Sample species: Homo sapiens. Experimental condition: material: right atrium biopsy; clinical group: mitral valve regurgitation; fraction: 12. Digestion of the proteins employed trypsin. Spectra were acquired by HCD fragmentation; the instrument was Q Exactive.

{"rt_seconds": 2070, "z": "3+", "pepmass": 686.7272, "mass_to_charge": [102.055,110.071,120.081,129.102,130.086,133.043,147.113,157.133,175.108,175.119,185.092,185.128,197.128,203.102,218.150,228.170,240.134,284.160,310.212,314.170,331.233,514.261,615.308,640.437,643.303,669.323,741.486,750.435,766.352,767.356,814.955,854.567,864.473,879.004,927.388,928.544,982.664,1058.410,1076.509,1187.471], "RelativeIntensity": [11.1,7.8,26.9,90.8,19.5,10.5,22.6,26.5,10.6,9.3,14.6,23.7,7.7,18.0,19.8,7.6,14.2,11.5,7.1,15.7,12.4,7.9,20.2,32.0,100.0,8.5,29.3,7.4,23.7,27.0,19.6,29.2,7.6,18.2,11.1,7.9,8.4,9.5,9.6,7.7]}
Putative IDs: {"TTVKESATEEKLTPVLLAK": "secure"}
Modified residues: none; Monoisotopic mass: 2057.1620 Da; Error: -1.1 ppm; Explained intensity: 53%; Bond coverage: 11 of 18; Protein match: Dynactin subunit 2 (DCTN2, Q13561); Organism: Homo sapiens; Observed mass: 2057.160 Da
Assignments: 147.113 (y1), 218.150 (y2), 331.233 (y3), 640.437 (y6), 741.486 (y7), 854.567 (y8), 982.664 (y9), 750.435 (y14++), 814.955 (y15++), 879.004 (y16++), 928.544 (y17++), 203.102 (b2), 1076.509 (b10), 864.473 (b16++), 129.102 (y1-H2O), 130.086 (y1-NH3), 185.092 (b2-H2O), 284.160 (b3-H2O), 175.108 (a2), 310.212 (internal PVL), 102.055 (E immonium)